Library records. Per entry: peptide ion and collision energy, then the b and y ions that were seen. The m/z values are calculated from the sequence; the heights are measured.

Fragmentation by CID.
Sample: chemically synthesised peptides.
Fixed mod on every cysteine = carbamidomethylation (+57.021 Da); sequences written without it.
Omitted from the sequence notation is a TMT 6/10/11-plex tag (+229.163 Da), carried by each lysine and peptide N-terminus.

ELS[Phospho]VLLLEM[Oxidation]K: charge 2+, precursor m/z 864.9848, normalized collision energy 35
359.21;0.49 b1
376.28;0.48 y1
472.30;0.58 b2
496.31;0.01 y6++
523.31;0.56 y2
545.84;0.02 y7++
629.34;0.03 y8++
639.30;0.10 b3
652.35;0.72 y3
685.88;0.02 y9++
738.36;0.19 b4
765.44;1.00 y4
851.45;0.55 b5
878.52;0.69 y5
964.53;0.89 b6
991.61;0.91 y6
1077.62;0.57 b7
1090.67;1.00 y7
1206.66;0.57 b8
1257.67;0.27 y8
1353.69;0.15 b9
1370.76;0.18 y9

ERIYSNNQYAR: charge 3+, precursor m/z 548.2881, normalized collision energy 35
175.12;0.24 y1
246.16;0.11 y2
258.16;0.08 b2++
314.70;0.05 b3++
326.16;0.03 y5++
359.21;0.08 b1
396.23;0.08 b4++
409.22;0.16 y3
426.70;0.05 y7++
439.75;0.08 b5++
496.77;0.24 b6++
508.23;0.19 y8++
515.31;0.51 b2
537.28;0.46 y4
553.79;0.11 b7++
564.78;0.05 y9++
617.82;0.62 b8++
628.40;0.08 b3
642.83;0.16 y10++
651.32;0.19 y5
699.35;0.78 b9++
734.87;1.00 b10++
765.36;0.11 y6
791.46;0.03 b4
852.40;0.08 y7
1015.46;0.05 y8
1128.54;0.03 y9

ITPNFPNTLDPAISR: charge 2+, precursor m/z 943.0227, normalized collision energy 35
343.25;0.05 b1
444.30;0.08 b2
541.35;0.01 b3
543.32;1.00 y5
655.40;0.03 b4
771.90;0.02 y14++
802.47;0.11 b5
872.48;0.01 y8
899.52;0.04 b6
1013.56;0.01 b7
1083.58;0.10 y10
1114.61;0.01 b8
1227.69;0.03 b9
1230.65;0.02 y11
1342.72;0.79 b10
1344.69;0.03 y12
1441.74;0.14 y13
1542.79;0.05 y14